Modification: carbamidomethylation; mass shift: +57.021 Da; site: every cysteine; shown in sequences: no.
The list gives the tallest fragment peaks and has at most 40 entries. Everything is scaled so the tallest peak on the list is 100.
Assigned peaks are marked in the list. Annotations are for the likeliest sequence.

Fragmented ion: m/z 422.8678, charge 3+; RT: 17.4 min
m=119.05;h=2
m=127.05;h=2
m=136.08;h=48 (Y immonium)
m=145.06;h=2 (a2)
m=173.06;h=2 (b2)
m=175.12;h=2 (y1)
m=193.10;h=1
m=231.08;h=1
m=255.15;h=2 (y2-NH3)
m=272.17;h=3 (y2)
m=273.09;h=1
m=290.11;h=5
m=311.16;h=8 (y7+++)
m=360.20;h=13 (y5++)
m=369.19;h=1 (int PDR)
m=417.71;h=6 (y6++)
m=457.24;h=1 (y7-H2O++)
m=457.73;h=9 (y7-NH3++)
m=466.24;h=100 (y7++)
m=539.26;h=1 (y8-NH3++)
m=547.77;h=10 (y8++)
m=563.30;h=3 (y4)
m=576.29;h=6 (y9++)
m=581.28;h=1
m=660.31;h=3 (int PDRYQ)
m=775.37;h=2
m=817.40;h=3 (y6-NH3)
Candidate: DGYPDRYQPR [near certain]
Chemical formula: C55H79N17O18 | Share of listed intensity explained: 94% | Source protein: Decapping and exoribonuclease protein (DXO, O77932) | Protein positions: 86-95

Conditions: Derived from Homo sapiens. Proteolysis: trypsin. Fragment ions were generated by HCD.